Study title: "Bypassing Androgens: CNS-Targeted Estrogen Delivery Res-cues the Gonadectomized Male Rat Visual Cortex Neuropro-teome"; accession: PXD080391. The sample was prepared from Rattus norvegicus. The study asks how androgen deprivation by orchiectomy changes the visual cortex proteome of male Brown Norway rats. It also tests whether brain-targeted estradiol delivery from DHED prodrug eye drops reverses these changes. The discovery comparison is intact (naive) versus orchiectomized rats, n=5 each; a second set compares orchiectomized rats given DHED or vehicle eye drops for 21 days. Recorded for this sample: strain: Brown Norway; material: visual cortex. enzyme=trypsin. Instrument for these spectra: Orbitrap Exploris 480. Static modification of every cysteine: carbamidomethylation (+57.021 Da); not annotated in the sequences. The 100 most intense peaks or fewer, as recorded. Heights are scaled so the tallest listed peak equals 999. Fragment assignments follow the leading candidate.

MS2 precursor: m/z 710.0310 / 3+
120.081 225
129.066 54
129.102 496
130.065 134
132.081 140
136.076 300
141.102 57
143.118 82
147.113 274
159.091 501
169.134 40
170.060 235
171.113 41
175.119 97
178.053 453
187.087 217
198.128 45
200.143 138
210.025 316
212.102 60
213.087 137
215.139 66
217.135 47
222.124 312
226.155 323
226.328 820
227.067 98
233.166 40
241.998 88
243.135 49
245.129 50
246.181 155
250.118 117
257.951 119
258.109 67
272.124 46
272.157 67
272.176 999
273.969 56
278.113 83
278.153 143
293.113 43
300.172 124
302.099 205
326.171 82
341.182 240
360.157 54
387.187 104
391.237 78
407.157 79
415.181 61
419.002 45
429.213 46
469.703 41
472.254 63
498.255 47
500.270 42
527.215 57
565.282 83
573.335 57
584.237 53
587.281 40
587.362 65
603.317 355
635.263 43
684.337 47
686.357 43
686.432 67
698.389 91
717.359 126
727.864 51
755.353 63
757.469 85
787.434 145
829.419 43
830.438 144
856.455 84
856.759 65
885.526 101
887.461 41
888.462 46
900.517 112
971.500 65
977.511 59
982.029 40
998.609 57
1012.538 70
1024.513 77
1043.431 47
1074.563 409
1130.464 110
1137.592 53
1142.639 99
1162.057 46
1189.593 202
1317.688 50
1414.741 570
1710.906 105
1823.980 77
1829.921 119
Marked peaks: 120.081 (immonium F), 129.102 (y1-H2O+), 147.113 (y1+), 159.091 (immonium W), 272.176 (a2+), 278.153 (y2+), 300.172 (b2+), 302.099 (int(EDG)), 326.171 (int(PDL)), 341.182 (int(PKD)), 360.157 (int(DPF)), 391.237 (y3+), 415.181 (int(IEDG)), 429.213 (b3+), 472.254 (int(PFLN)), 603.317 (y5+), 684.337 (int(PFLNPD)), 698.389 (int(PKDPFL)), 717.359 (y6+), 830.438 (y7+), 971.500 (y17++), 977.511 (y8+), 1074.563 (y9+), 1189.593 (y10+), 1317.688 (y11+), 1414.741 (y12+)
Proposed peptides:
1) WIEDGIPKDPFLNPDLMK | firm, 99%
Modifications: none; Molecular formula: C99H150N22O28S; Calculated monoisotopic mass: 2127.0711 Da; Bonds covered: 14 of 17; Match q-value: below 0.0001; Organism: Rattus norvegicus; Observed mass: 2127.071 Da